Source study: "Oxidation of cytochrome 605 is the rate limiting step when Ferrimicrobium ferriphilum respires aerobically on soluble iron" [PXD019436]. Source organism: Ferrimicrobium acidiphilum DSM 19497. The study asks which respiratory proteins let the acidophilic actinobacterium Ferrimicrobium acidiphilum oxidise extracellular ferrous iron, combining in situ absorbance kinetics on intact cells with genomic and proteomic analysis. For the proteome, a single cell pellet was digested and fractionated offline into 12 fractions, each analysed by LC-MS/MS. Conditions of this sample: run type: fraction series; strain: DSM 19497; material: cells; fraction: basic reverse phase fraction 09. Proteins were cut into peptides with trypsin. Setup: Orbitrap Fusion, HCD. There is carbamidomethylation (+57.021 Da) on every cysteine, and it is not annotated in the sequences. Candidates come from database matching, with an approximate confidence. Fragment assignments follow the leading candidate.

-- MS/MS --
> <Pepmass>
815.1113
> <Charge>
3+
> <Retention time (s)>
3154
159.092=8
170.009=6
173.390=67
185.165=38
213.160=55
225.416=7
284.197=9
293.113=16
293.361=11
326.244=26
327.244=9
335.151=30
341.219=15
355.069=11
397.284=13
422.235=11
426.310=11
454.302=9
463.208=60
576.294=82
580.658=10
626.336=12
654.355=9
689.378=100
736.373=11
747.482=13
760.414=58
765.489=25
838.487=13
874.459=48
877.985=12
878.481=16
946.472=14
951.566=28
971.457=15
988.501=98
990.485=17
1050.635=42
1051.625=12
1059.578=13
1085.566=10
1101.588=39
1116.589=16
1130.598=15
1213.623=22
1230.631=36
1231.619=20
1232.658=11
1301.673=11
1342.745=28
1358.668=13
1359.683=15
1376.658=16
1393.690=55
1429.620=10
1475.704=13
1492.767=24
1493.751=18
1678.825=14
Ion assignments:
335.151  y2 +CR
463.208  y3 +Q
576.294  y4 +L
689.378  y5 +L
760.414  y6 +A
874.459  y7 +N
988.501  y8 +N
1101.588  y9 +I
1230.631  y10 +E
1393.690  y11 +Y
1492.767  y12 +V
1678.825  y13 +W
213.160  b2 +LV
326.244  b3 +I
397.284  b4 +A
454.302  b5 +G
765.489  b8 +PTL
951.566  b9 +W
1050.635  b10 +V
1342.745  b12 +YE
1376.658  y11-NH3
747.482  b8-H2O
185.165  a2
426.310  a5
284.197  internal-VIA
293.113  internal-YE
341.219  internal-VIAG
159.092  W immonium
Potential peptides:
  LVIAGPTLWVYEINNALLQCR (confidence 0.99)
PTMs: only the fixed ones
Share of listed intensity explained: 69%
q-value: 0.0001
Protein: Uncharacterized protein (FEAC_30370, A0A0D8FPM5)
Order not fixed by the main ion series: L1-V2, P6-L8, C20-R21